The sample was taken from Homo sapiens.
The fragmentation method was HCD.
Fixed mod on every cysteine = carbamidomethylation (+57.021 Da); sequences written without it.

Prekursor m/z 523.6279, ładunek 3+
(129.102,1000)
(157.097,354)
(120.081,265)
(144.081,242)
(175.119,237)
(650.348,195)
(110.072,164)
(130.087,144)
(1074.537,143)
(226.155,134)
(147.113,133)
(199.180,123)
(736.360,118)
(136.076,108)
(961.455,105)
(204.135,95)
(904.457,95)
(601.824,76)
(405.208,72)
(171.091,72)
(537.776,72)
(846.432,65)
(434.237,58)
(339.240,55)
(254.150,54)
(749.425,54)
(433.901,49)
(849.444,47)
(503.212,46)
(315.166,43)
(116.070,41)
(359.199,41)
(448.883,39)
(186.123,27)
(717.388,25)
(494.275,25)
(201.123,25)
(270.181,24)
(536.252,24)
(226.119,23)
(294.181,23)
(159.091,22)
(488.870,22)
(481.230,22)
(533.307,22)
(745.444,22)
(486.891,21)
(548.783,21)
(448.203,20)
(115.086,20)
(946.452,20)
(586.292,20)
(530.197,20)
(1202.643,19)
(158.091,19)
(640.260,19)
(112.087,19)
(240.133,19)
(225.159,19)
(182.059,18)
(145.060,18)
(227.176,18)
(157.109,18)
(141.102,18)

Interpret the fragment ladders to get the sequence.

From precursor m/z 523.6279 and charge 3+, the neutral mass comes to 1567.862 Da.

Series: y; read from: C-terminus; start: water plus a proton (19.018):
y1 147.113: +128.095 = K
y2 204.135: +57.022 = G
y4 448.203: +244.068 = a gap (could be D + E, in either order)
y6 717.388: +269.185 = a gap (could be L/I + R, in either order)
y7 846.432: +129.044 = E
y8 961.455: +115.023 = D
y9 1074.537: +113.082 = L/I
y10 1202.643: +128.106 = K
Spacing between the final y ion and MH+: 366.23 = an unresolved gap

With a proton (1.007) as the starting point, the b ladder from the N-terminus reads:
b 157.097: +156.090 = a gap (could be R, or G + V, in either order)
b 270.181: +113.084 = L/I

Between the cleavages of b 270.181 and y 1202.643, by the precursor mass: 97.05 = P

These singly charged ions give only part of the sequence: (156.090 Da)LPKLDE(269.185 Da)(244.068 Da)GK. Each L may be isoleucine.

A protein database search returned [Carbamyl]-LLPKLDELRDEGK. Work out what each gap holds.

[Carbamyl]-L weighs 156.090, for the gap of 156.090.
LR weighs 269.185, for the gap of 269.185.
DE weighs 244.070, for the gap of 244.068.
Whole peptide: calculated 1567.857 Da, measured 1567.862.

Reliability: 99%
Marked peaks: 147.113 y1 +K, 204.135 y2 +G, 448.203 y4 +DE, 717.388 y6 +LR, 359.199 y6²⁺, 846.432 y7 +E, 961.455 y8 +D, 481.230 y8²⁺, 1074.537 y9 +L, 537.776 y9²⁺, 1202.643 y10 +K, 601.824 y10²⁺, 650.348 y11²⁺ +P, 433.901 y11³⁺, 157.097 b1 +[Carbamyl]-L, 270.181 b2 +L, 130.087 y1-NH3, 186.123 y2-H2O, 315.166 y3-H2O, 586.292 y5-H2O, 129.102 a1, 339.240 a3, 226.155 int(PK), 112.087 imm. R-NH3, 434.237 y11³⁺ isotope